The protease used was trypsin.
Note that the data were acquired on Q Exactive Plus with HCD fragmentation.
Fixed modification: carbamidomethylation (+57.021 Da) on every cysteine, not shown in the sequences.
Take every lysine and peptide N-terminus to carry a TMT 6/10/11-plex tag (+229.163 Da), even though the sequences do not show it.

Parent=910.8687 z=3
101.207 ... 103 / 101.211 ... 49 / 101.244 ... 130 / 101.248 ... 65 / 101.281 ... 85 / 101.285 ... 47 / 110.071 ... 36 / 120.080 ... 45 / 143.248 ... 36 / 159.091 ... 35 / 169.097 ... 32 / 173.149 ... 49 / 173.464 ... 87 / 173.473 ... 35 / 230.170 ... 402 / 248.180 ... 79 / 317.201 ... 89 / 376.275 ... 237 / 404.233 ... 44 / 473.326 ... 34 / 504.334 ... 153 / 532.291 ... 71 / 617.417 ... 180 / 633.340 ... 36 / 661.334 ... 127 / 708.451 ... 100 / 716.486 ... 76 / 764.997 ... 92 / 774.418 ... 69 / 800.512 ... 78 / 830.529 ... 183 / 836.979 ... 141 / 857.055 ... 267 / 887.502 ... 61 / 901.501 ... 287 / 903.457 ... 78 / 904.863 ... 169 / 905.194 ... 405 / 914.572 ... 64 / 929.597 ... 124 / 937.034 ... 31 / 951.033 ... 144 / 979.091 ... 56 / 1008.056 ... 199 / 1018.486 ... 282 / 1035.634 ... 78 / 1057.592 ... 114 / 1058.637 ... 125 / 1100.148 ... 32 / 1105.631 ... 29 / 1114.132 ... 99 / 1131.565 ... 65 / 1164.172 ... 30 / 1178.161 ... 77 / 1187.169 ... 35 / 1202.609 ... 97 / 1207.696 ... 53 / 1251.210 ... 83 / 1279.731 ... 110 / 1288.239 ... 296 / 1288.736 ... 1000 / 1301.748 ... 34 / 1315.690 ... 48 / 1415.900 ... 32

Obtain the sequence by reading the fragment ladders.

Precursor record: m/z 910.8687 | charge 3+ | neutral mass 2729.584 Da.

y series (read from the C-terminus; start 19.018, water plus a proton):
y1 376.275: +357.257 = K(+229.16)
y2 504.334: +128.059 = Q
y3 617.417: +113.083 = L/I
y4 716.486: +99.069 = V
y5 830.529: +114.043 = N
y6 929.597: +99.068 = V
y7 1058.637: +129.040 = E
y8 1415.900: +357.263 = K(+229.16)
MH+ - last y ion: 1314.69 = a gap (residues unknown)

b series | from N-terminus | start H+ (1.007):
b1 317.201: +316.194 = S with the terminal +229.16
b2 404.233: +87.032 = S
b3 532.291: +128.058 = Q
b4 661.334: +129.043 = E
b5 774.418: +113.084 = L/I
b6 903.457: +129.039 = E
b7 1018.486: +115.029 = D
b8 1131.565: +113.079 = L/I
b9 1202.609: +71.044 = A
b10 1315.690: +113.081 = L/I

Result: SSQELEDLALKEVNVLQK, 2729.578 Da (calculated). The steps do not tell L from I, so the letters chosen there are not shown by the ladders.

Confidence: 99%
Labelled peaks: 230.170 cleaved tag, 317.201 b1, 376.275 y1, 404.233 b2, 504.334 y2, 532.291 b3, 617.417 y3, 633.340 a4, 661.334 b4, 708.451 y8++, 716.486 y4, 764.997 y9++, 774.418 b5, 800.512 y10++, 830.529 y5, 836.979 b11++, 857.055 y11++, 901.501 b12++, 903.457 b6, 904.863 p-H2O+++, 905.194 p-NH3+++, 914.572 y12++, 929.597 y6, 951.033 b13++, 979.091 y13++, 1008.056 b14++, 1018.486 b7, 1035.634 y14++, 1057.592 b15++, 1058.637 y7, 1100.148 y15++, 1114.132 b16++, 1131.565 b8, 1164.172 y16++, 1178.161 b17++, 1202.609 b9, 1207.696 y17++, 1315.690 b10, 1415.900 y8